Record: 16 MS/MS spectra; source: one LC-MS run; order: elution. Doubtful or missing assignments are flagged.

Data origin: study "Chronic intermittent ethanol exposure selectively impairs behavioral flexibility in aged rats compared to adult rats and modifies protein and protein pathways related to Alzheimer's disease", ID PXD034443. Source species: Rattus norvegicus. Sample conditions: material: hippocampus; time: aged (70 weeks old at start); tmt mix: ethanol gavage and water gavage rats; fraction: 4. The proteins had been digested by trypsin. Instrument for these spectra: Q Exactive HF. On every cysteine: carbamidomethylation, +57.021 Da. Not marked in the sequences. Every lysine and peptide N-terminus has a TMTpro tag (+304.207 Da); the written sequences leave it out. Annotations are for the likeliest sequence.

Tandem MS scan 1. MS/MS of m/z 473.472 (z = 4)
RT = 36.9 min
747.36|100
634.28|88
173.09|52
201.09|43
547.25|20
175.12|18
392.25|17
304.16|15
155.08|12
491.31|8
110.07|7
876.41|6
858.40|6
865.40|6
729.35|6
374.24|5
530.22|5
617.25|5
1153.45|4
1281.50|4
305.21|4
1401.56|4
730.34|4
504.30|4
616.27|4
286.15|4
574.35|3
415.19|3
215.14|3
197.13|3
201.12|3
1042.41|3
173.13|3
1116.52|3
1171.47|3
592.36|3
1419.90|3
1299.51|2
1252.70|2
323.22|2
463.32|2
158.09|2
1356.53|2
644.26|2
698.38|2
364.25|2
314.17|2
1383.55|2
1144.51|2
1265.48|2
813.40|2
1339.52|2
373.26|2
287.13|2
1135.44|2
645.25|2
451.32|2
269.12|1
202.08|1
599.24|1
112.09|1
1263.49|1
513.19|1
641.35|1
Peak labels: 175.12: y1 +R, 304.16: y2 +E, 547.25: y4 +NE, 634.28: y5 +S, 747.36: y6 +L, 1042.41: y9 +GAE(ca), 1299.51: y11 +EQ, 392.25: b1 +S, 491.31: b2 +V, 592.36: b3 +T, 1144.51: b8, 158.09: y1-NH3, 286.15: y2-H2O, 287.13: y2-NH3, 415.19: y3-H2O, 530.22: y4-NH3, 616.27: y5-H2O, 617.25: y5-NH3, 729.35: y6-H2O, 730.34: y6-NH3, 513.19: y9-NH3++, 1153.45: y10-NH3, 1281.50: y11-H2O, 574.35: b3-H2O, 364.25: a1, 463.32: a2, 1116.52: a8, 173.13: internal VT-CO, 201.12: internal VT, 202.08: internal SN, 112.09: imm R-NH3, 305.21: cleaved tag
Peptide call: SVTEQGAELSNEER with a calcium ion in place of two protons (+37.947 Da) (unlocalised) 0.90
From protein: 14-3-3 protein zeta/delta (Ywhaz, P63102)

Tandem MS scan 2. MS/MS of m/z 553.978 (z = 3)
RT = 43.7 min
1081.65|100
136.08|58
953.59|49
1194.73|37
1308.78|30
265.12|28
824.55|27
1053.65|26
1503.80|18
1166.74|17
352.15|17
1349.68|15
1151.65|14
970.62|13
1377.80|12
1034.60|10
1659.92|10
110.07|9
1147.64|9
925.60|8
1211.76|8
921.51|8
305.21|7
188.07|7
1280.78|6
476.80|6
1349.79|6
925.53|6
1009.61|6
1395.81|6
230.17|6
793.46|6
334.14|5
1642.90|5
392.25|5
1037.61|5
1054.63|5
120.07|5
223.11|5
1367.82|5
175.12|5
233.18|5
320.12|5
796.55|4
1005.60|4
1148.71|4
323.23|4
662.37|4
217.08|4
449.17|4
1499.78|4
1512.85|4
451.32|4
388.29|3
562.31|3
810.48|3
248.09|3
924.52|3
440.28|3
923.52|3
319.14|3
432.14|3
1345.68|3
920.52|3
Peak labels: 265.12: y2 +YT(-h2o), 352.15: y3 +S, 392.25: b1 +S, 824.55: b2 +K, 953.59: b3 +E, 1081.65: b4 +Q, 1194.73: b5 +L, 1308.78: b6 +N, 1395.81: b7 +S, 334.14: y3-H2O, 449.17: y4-NH3, 1377.80: b7-H2O, 796.55: a2, 925.60: a3, 1053.65: a4, 1166.74: a5, 1280.78: a6, 1367.82: a7, 1659.92: precursor, 136.08: imm Y, 305.21: cleaved tag
Peptide call: SKEQLNSYT(-h2o) 0.65; SKEQLNS(-h2o)YT 0.15
Same sequence; the site is what is uncertain.

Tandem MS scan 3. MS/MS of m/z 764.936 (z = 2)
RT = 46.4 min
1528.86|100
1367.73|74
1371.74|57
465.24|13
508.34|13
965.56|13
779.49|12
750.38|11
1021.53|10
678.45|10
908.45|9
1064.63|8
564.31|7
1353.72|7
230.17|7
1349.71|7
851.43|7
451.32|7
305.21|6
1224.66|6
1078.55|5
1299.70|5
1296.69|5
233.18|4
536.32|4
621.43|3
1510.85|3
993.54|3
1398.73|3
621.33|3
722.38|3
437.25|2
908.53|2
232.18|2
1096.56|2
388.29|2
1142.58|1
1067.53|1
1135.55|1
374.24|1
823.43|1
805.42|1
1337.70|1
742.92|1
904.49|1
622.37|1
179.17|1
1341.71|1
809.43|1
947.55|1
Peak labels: 451.32: y1 +K, 508.34: y2 +G, 621.43: y3 +L, 678.45: y4 +G, 779.49: y5 +T, 908.53: y6 +E, 965.56: y7 +G, 1064.63: y8 +V, 465.24: b1 +C, 564.31: b2 +V, 621.33: b3 +G, 750.38: b4 +E, 851.43: b5 +T, 908.45: b6 +G, 1021.53: b7 +L, 1078.55: b8 +G, 947.55: y7-H2O, 437.25: a1, 536.32: a2, 722.38: a4, 823.43: a5, 993.54: a7, 1528.86: precursor, 305.21: cleaved tag
Peptide call: CVGETGLGK 0.70; CVGETGIGK 0.25
Leucine and isoleucine cannot be told apart here.

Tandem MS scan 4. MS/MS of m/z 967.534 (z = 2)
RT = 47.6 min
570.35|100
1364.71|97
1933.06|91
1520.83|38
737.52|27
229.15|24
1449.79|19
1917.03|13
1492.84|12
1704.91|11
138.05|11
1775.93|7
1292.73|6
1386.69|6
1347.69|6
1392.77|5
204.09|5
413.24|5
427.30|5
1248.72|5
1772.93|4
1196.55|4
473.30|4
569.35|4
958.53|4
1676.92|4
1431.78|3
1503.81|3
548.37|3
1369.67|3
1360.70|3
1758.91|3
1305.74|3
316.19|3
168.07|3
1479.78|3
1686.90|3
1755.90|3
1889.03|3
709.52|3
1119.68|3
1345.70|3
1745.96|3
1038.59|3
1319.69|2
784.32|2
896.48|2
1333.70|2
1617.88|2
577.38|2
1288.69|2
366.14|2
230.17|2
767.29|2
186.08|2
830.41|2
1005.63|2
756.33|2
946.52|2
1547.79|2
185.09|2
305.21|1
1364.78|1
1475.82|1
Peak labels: none made
Peptide call: no reliable match

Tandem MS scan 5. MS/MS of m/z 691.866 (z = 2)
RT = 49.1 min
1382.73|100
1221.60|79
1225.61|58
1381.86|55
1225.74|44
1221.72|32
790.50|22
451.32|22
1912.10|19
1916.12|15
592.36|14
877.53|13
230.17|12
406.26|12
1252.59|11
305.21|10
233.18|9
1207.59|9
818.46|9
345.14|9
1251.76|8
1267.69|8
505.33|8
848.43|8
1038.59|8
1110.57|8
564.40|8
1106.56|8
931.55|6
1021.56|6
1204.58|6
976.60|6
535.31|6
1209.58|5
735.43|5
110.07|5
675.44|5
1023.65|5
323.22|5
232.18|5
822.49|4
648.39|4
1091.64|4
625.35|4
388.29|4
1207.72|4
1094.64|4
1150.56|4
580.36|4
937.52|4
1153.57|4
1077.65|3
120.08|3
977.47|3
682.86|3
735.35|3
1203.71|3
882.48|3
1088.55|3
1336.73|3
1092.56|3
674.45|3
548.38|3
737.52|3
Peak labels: 345.14: y3 +PND, 735.35: y6 +SFR, 848.43: y7 +I, 977.47: y8 +E, 406.26: b1 +T, 535.31: b2 +E, 648.39: b3 +I, 735.43: b4 +S, 1038.59: b6 +FR, 625.35: b8++ +PN, 1021.56: b6-NH3, 682.86: precursor-H2O++, 1382.73: precursor, 120.08: imm F, 305.21: cleaved tag
Peptide call: TEISFRPND 0.90
Mods: only the fixed ones | Cleavages seen: 6 of 8 | From protein: Sodium/potassium-transporting ATPase subunit beta-1 (Atp1b1, P07340) | Residues the ladder does not order: F5-R6, P7-N8

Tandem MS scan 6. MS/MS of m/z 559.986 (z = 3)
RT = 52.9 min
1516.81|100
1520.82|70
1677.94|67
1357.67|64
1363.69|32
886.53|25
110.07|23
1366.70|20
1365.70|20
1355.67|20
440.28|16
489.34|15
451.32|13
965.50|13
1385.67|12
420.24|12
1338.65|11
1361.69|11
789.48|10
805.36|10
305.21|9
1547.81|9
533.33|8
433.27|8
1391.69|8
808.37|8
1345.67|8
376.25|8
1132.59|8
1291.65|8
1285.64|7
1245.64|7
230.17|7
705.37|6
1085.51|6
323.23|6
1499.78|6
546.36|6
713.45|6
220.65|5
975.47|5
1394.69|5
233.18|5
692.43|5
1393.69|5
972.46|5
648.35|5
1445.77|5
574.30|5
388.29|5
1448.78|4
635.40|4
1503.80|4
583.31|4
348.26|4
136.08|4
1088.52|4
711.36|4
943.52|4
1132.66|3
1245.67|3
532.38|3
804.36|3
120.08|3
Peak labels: 451.32: y1 +K, 713.45: y3 +YV, 1132.59: y7, 1245.67: y8 +L, 433.27: b1 +Q, 546.36: b2 +L, 965.50: b6, 532.38: y2-H2O, 1677.94: precursor, 136.08: imm Y, 305.21: cleaved tag
Peptide call: QLPQGDYVK plus a sodium ion in place of a proton (+21.982 Da), site not determined 0.40

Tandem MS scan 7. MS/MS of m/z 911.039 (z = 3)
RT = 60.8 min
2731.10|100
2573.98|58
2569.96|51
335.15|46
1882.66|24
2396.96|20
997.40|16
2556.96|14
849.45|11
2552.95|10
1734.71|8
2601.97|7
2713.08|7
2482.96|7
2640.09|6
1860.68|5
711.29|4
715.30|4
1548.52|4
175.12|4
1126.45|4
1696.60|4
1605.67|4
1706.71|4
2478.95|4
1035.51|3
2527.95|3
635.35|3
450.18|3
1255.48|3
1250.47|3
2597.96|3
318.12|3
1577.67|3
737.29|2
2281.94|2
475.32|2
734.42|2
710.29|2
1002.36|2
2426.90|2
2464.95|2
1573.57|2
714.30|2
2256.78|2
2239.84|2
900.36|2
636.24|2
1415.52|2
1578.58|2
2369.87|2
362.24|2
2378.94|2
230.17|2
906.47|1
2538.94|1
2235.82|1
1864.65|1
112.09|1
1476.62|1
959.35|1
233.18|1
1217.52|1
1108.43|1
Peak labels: 175.12: y1 +R, 335.15: y2 +C, 450.18: y3 +D, 636.24: y5 +GE, 737.29: y6 +T, 900.36: y7 +Y, 997.40: y8 +P, 1126.45: y9 +E, 1255.48: y10 +E, 1415.52: y11 +C, 1882.66: y15, 2256.78: y18 +CVD, 2369.87: y19 +L, 362.24: b1 +G, 475.32: b2 +L, 635.35: b3 +C, 734.42: b4 +V, 849.45: b5 +D, 906.47: b6 +G, 1217.52: b8 +E(na)C, 1476.62: b10 +VC, 1605.67: b11 +E, 1734.71: b12 +E, 2281.94: b17, 2396.96: b18 +D, 318.12: y2-NH3, 1108.43: y9-H2O, 1864.65: y15-H2O, 2378.94: b18-H2O, 1577.67: a11, 1706.71: a12, 2731.10: precursor, 112.09: imm R-NH3
Peptide call: GLCVDGECVCEEPYTGEDCR, carrying a sodium ion in place of a proton (+21.982 Da) at an undetermined site 0.90
From protein: Tenascin-R (Tnr, Q05546)

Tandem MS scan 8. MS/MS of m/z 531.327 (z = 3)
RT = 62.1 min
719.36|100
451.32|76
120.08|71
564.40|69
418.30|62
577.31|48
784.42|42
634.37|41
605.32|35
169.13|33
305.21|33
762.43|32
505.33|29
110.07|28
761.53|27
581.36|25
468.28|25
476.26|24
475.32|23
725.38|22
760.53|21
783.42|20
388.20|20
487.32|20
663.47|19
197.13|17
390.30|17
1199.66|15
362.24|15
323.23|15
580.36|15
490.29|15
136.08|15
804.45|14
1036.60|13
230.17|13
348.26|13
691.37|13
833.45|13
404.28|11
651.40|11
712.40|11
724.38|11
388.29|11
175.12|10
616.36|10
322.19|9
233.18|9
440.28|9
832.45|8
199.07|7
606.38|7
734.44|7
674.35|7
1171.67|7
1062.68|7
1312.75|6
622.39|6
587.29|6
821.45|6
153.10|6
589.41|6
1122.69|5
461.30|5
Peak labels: 451.32: y1 +K, 564.40: y2 +L, 663.47: y3 +V, 760.53: y4 +P, 362.24: b1 +G, 490.29: b2 +Q, 605.32: b3 +D, 719.36: b4 +N, 832.45: b5 +I, 691.37: a4, 804.45: a5, 305.21: cleaved tag
Peptide call: GQDNIPVLK 0.99
Mods: only the fixed ones | Cleavages seen: 8 of 8 | From protein: Sodium/potassium-transporting ATPase subunit alpha-3 (Atp1a3, P06687) | Residues the ladder does not order: none

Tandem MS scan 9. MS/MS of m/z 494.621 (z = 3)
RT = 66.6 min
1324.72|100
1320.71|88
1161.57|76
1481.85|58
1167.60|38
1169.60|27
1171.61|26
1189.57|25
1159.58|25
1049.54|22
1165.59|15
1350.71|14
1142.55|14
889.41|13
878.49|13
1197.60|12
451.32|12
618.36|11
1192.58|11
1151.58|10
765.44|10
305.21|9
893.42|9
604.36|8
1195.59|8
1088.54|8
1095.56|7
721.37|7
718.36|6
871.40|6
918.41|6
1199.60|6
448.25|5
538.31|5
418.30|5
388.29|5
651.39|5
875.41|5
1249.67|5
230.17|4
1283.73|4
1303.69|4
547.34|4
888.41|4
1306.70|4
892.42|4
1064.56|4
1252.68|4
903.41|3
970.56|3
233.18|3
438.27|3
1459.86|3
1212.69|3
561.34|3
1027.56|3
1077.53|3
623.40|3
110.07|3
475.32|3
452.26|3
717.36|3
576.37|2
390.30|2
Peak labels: 451.32: y1 +K, 878.49: y4 +YLE(na), 1064.56: y6 +GE, 418.30: b1 +I, 475.32: b2 +G, 604.36: b3 +E, 390.30: a1, 576.37: a3, 1481.85: precursor, 305.21: cleaved tag
Peptide call: IGEYLEK, carrying a sodium ion in place of a proton (+21.982 Da) at an undetermined site 0.30

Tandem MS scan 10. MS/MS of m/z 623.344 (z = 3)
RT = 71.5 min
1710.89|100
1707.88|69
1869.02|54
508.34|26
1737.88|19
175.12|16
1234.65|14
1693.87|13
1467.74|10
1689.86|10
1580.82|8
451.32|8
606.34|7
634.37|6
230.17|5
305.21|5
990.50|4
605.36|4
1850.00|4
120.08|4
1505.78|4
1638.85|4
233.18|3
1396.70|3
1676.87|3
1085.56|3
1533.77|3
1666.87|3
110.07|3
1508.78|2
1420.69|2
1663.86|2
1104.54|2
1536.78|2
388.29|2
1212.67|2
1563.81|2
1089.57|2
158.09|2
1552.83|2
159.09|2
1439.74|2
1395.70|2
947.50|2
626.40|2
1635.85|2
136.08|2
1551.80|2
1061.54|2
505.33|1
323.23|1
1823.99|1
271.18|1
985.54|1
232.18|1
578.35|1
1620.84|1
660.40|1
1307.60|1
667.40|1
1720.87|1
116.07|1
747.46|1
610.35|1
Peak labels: none made
Peptide call: none found

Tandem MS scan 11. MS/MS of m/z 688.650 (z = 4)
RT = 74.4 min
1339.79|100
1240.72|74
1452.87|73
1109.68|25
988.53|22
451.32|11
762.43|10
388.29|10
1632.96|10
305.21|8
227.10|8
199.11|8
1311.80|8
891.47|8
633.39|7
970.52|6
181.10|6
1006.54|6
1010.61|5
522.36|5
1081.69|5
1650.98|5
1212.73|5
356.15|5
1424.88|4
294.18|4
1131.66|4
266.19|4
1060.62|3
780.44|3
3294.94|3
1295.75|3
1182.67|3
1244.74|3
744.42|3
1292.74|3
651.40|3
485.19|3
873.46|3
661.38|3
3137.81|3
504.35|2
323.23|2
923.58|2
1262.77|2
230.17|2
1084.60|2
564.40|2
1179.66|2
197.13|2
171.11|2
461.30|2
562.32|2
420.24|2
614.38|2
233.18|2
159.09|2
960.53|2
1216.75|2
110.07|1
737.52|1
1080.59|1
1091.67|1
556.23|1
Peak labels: 451.32: y1 +K, 522.36: y2 +A, 651.40: y3 +E, 762.43: y4 +E(-h2o), 891.47: y5 +E, 988.53: y6 +P, 737.52: b1 +K, 923.58: b3 +GE, 1010.61: b4 +S, 1109.68: b5 +V, 1240.72: b6 +M, 1339.79: b7 +V, 1452.87: b8 +L, 1650.98: b10 +PT, 504.35: y2-H2O, 633.39: y3-H2O, 744.42: y4-H2O, 873.46: y5-H2O, 970.52: y6-H2O, 1091.67: b5-H2O, 1632.96: b10-H2O, 1081.69: a5, 1212.73: a6, 1311.80: a7, 1424.88: a8, 171.11: internal PT-CO, 181.10: internal PT-H2O, 199.11: internal PT, 227.10: internal PE, 305.21: cleaved tag
Peptide call: KGESVMVLPTLPEE(-h2o)EAK 0.55; KGESVMVLPTLPE(-h2o)EEAK 0.30; KGESVMVLPTLPEEE(-h2o)AK 0.05
Same sequence; the site is what is uncertain.
From protein: Peroxiredoxin-6 (Prdx6, O35244)

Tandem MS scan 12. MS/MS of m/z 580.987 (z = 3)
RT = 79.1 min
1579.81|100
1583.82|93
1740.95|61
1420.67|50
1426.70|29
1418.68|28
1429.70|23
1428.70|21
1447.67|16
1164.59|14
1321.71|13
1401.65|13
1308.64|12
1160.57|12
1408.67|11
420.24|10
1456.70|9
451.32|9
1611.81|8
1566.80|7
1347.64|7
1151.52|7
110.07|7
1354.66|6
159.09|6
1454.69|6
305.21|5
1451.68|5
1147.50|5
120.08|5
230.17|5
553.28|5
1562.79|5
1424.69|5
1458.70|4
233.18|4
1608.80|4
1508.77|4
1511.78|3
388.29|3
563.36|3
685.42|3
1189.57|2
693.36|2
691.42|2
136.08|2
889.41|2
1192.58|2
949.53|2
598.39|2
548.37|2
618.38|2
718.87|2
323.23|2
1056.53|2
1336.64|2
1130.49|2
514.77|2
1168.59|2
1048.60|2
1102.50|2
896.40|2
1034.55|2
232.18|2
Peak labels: 451.32: y1 +K, 598.39: y2 +F, 685.42: y3 +S, 949.53: y5 +LE(na), 1048.60: y6 +V, 1321.71: y8 +CL, 420.24: b1 +D, 693.36: b3 +CL, 1056.53: b6 +VLE(na), 1740.95: precursor, 120.08: imm F, 305.21: cleaved tag
Peptide call: DCLVLESFK + a sodium ion in place of a proton (+21.982 Da) (site open) 0.40

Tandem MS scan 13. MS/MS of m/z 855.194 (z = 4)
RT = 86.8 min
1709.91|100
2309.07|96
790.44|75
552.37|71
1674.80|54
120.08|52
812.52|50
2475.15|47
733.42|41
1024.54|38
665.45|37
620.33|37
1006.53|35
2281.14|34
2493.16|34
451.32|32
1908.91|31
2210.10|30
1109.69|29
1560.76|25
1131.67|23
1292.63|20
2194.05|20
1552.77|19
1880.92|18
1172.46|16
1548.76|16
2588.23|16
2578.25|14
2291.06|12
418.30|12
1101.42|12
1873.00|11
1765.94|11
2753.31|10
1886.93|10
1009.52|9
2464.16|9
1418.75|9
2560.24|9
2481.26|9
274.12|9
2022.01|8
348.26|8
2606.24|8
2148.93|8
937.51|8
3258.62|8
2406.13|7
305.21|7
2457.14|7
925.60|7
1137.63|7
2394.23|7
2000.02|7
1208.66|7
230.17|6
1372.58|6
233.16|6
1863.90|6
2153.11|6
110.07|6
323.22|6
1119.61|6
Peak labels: 451.32: y1 +K, 552.37: y2 +T, 665.45: y3 +I, 812.52: y4 +F, 925.60: y5 +I, 1109.69: y7 +PS, 1418.75: y10 +GD(na)D, 1765.94: y13 +PHI, 2210.10: y18, 2281.14: y19 +A, 2394.23: y20 +I, 2481.26: y21 +S, 620.33: b4, 733.42: b5 +L, 790.44: b6 +G, 937.51: b7 +F, 1024.54: b8 +S, 1137.63: b9 +I, 1208.66: b10 +A, 1886.93: b17, 2000.02: b18 +I, 2194.05: b20 +GD(na), 2309.07: b21 +D, 2406.13: b22 +P, 2493.16: b23 +S, 2606.24: b24 +I, 2753.31: b25 +F, 1006.53: b8-H2O, 1119.61: b9-H2O, 2291.06: b21-H2O, 2475.15: b23-H2O, 2588.23: b24-H2O, 2578.25: a24, 110.07: imm H, 120.08: imm F, 305.21: cleaved tag
Peptide call: GNSGLGFSIAGGTDNPHIGDDPSIFITK, carrying a sodium ion in place of a proton (+21.982 Da) at an undetermined site 0.90
From protein: Disks large homolog 4 (Dlg4, P31016)

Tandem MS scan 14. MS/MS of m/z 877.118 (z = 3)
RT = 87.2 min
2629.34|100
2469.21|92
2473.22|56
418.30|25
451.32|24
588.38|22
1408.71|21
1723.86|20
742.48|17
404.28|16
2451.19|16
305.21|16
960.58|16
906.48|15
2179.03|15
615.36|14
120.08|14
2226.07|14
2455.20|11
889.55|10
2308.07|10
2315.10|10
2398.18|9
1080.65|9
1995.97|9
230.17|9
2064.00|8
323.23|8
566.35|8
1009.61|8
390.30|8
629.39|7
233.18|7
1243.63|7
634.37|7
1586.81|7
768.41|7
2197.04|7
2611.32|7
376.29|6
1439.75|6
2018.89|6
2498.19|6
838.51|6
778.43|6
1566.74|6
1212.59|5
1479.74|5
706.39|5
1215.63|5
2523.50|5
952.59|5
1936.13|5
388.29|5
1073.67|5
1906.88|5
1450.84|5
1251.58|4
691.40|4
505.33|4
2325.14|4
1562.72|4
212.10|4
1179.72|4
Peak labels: none made
Peptide call: no reliable match

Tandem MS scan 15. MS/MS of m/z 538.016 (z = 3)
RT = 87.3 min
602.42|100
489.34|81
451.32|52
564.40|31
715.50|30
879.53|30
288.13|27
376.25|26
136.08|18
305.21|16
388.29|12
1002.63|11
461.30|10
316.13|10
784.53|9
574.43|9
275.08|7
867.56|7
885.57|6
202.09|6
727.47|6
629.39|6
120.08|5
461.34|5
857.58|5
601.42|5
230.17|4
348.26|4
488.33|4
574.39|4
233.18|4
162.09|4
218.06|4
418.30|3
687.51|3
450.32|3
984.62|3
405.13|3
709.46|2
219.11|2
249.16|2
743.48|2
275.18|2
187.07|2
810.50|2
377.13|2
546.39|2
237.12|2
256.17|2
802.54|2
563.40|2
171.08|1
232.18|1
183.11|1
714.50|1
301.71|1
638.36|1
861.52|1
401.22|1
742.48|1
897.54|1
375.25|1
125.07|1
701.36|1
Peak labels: 451.32: y1 +K, 564.40: y2 +I, 727.47: y3 +Y, 810.50: y4 +T(-h2o), 897.54: y5 +S, 376.25: b1 +A, 489.34: b2 +L, 602.42: b3 +L, 715.50: b4 +L, 802.54: b5 +S, 885.57: b6 +T(-h2o), 546.39: y2-H2O, 709.46: y3-H2O, 879.53: y5-H2O, 784.53: b5-H2O, 867.56: b6-H2O, 348.26: a1, 461.34: a2, 574.43: a3, 687.51: a4, 857.58: a6, 171.08: internal ST(-h2o), 136.08: imm Y, 305.21: cleaved tag
Peptide call: ALLLST(-h2o)YIK 0.85
Mods: dehydration on T6 | Cleavages seen: 8 of 8 | Residues the ladder does not order: none

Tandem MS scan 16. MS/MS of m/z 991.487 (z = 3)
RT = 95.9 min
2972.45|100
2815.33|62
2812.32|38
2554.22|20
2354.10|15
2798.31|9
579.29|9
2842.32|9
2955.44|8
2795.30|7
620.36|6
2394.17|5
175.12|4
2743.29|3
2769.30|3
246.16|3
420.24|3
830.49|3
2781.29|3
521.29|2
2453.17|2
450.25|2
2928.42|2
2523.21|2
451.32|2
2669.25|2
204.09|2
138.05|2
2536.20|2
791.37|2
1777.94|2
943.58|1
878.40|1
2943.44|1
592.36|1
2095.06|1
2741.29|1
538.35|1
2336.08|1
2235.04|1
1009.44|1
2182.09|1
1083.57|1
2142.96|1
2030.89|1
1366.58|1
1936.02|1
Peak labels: none made
Peptide call: unassigned